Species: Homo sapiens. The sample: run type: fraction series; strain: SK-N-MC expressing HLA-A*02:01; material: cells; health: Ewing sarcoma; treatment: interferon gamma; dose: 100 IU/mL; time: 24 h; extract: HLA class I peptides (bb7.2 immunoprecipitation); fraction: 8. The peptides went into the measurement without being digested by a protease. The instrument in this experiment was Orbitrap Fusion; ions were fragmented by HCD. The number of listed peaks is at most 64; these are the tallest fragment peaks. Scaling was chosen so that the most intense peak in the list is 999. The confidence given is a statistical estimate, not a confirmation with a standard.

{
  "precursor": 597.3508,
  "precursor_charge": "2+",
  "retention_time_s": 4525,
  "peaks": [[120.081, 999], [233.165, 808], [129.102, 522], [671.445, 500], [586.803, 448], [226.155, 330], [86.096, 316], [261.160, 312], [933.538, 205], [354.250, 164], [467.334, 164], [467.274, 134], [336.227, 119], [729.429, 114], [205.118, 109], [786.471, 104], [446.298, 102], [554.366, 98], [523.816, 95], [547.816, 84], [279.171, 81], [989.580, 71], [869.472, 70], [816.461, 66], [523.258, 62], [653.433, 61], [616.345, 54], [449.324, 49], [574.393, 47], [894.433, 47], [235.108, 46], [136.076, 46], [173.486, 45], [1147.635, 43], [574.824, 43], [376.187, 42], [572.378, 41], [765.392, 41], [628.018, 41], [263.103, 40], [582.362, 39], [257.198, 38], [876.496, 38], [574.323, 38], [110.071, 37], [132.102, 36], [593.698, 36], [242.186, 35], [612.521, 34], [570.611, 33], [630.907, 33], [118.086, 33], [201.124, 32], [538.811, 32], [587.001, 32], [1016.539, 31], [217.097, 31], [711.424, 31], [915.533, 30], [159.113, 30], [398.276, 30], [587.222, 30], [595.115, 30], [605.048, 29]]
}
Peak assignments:
- y1 +V, 118.086
- y2 +S, 205.118
- y4 +KL, 446.298
- y5 +K, 574.393
- y6 +P, 671.445
- y6(2+), 336.227
- y7 +D, 786.471
- y8 +F, 933.538
- y8(2+), 467.274
- y9(2+) +L, 523.816
- b2 +FL, 261.160
- b4 +FD, 523.258
- b7 +PKK, 876.496
- b8 +L, 989.580
- b9(2+) +S, 538.811
- y6-H2O, 653.433
- y8-H2O, 915.533
- a2, 233.165
- internal-LS, 201.124
- internal-PK, 226.155
- internal-FD-CO, 235.108
- internal-KL, 242.186
- internal-KK, 257.198
- internal-FD, 263.103
- internal-PKK, 354.250
- internal-LFD, 376.187
- internal-PKKL, 467.334
- internal-PKKLS, 554.366
- immonium L/I, 86.096
- immonium F, 120.081
Candidate: FLFDPKKLSV (very strong, 99%)
Modified residues: none | Molecular formula: C59H92N12O14 | Theoretical neutral mass: 1192.6856 Da | Precursor error: +1.2 ppm | Intensity explained: 68% | Bonds covered: 9 of 9 | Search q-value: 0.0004 | Taxon: Homo sapiens | Stretches of unproven order: none